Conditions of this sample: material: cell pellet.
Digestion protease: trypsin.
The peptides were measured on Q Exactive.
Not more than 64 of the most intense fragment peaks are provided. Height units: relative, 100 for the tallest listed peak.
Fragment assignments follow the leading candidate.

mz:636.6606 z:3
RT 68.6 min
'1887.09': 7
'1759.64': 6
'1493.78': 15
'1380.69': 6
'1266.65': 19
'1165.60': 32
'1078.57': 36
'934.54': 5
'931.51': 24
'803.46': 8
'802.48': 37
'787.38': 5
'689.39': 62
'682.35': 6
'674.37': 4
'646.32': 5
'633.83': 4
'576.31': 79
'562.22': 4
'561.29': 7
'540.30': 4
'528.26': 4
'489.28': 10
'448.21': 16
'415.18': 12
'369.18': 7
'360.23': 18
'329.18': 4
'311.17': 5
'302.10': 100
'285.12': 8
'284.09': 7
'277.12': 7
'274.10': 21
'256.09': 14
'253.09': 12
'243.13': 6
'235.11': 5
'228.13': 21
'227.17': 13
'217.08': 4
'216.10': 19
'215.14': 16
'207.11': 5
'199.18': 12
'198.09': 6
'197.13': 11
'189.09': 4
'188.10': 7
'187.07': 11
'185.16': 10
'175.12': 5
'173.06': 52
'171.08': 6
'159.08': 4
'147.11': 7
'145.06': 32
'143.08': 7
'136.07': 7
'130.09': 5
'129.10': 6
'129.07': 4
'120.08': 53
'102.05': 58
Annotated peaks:
- b3, 302.10
- y5, 576.31
- y6, 689.39
- Imm-E, 102.05
- Imm-F, 120.08
- b2, 173.06
- y7, 802.48
- y9, 1078.57
- a2, 145.06
- y10, 1165.60
- y8, 931.51
- LN internal, 228.13
- a3, 274.10
- NT internal, 216.10
- y11, 1266.65
- y3, 360.23
- EI-CO internal, 215.14
- y13, 1493.78
- IL internal, 227.17
- b4, 415.18
- IL-CO internal, 199.18
- GE internal, 187.07
- y4, 489.28
- FE internal, 277.12
- NT-CO internal, 188.10
- y1, 147.11
- b3-H2O, 284.09
- y12, 1380.69
- NT-H2O internal, 198.09
- y12-NH3 2+, 682.35
- EI internal, 243.13
- TS-H2O internal, 171.08
- y1-H2O, 129.10
- SF-CO internal, 207.11
- y1-NH3, 130.09
- LNT-H2O internal, 311.17
- SF internal, 235.11
- y11 2+, 633.83
- GE-CO internal, 159.08
- LNT internal, 329.18
- TS internal, 189.09
- b5, 528.26
- SE internal, 217.08
Potential peptides:
  N[Deamidated]GEILNTSFELLSEGRK: 0.98
Chemical formula: C82H134N22O30; Precursor mass error: -1.9 ppm; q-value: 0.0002; From protein: Electron transfer flavoprotein subunit alpha (HMPREF9195_00090, A0AA87NNY1); Residues: 22-38; Order taken from the database: N1-G2, G15-R16